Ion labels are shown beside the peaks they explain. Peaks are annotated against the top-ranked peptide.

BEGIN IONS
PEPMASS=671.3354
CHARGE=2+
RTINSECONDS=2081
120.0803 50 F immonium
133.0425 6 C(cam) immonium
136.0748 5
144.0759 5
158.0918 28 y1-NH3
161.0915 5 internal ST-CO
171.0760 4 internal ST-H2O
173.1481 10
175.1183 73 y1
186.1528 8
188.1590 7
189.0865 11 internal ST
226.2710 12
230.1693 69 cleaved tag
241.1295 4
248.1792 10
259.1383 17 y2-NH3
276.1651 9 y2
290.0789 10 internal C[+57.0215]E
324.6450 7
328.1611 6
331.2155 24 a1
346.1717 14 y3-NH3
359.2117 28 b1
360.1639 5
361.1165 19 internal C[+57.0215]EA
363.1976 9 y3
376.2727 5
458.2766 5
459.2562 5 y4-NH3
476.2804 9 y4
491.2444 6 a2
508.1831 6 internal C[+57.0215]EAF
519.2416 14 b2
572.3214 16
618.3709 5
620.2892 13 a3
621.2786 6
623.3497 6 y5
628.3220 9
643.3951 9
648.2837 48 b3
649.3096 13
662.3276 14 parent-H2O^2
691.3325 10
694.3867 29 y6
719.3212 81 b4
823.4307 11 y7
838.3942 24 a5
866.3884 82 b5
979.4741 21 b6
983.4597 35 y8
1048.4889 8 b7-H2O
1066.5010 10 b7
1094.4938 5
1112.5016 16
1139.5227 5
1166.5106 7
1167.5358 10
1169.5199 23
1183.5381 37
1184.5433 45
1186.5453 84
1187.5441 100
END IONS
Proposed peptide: [+229.1629]-EC[+57.0215]EAFLSTR
ID confidence: 99%
Formula: C54[13C]4H93N14[15N]O19S
Calculated mass: 1340.6597 Da
Share of listed intensity explained: 62%
Bond coverage: 8 of 8
Protein match: Envoplakin (EVPL, Q92817)
Position in protein: 589-597
Taxon: Homo sapiens
Observed mass: 1340.656 Da

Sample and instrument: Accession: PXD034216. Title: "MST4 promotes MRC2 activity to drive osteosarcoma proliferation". Sample from Homo sapiens. Sample conditions: strain: SaOS-2; material: osteosarcoma cells; tmt mix: MST4 overexpression and empty vector control, three replicates each. Protease used: trypsin. Run on Orbitrap Fusion, fragmented with HCD.